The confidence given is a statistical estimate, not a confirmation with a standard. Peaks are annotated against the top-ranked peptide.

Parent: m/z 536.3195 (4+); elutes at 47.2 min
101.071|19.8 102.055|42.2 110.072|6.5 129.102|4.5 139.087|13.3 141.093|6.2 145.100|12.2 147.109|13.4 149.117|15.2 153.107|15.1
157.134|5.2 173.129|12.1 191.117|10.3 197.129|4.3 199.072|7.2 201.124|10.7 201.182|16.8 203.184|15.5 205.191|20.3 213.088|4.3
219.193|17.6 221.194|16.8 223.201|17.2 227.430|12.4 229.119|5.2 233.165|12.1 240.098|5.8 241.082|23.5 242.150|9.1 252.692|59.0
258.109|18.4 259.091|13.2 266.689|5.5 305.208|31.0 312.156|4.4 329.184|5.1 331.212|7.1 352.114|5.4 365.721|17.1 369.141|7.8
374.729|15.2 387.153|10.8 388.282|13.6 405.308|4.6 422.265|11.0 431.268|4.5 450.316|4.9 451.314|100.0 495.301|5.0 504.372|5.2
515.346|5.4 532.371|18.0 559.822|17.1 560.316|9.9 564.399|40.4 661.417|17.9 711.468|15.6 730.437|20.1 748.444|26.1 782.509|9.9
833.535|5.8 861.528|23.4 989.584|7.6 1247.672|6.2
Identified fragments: 451.314 is y1; 564.399 is y2; 711.468 is y3; 782.509 is y4; 532.371 is b2; 266.689 is b2^2; 661.417 is b3; 331.212 is b3^2; 748.444 is b4; 374.729 is b4^2; 861.528 is b5; 431.268 is b5^2; 989.584 is b6; 495.301 is b6^2; 559.822 is b7^2; 1247.672 is b8; 515.346 is b2-17; 730.437 is b4-18; 365.721 is b4-18^2; 422.265 is b5-18^2; 405.308 is a1; 504.372 is a2; 833.535 is a5; 173.129 is int. SL-28; 201.124 is int. SL; 229.119 is int. VE; 240.098 is int. QE-18; 241.082 is int. EE-18; 242.150 is int. LQ; 258.109 is int. QE; 259.091 is int. EE; 101.071 is immonium Q; 102.055 is immonium E
Peptide: K(+304.21)VESLQEEIAFLK(+304.21) (likely, 70%); or (+304.21)-KVESLQEEIAFLK(+304.21) (long shot, 25%)
Protein: Vimentin (VIM, A0A8C2RX05) | Neutral mass: 2141.249 Da

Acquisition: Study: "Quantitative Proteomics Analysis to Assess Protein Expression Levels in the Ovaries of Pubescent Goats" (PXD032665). Species sampled: Capra hircus. The sample: strain: Anhui white goat; material: ovary; itraq mix: prepubertal and pubertal ovaries. Protease: trypsin. Instrument of acquisition: Q Exactive HF.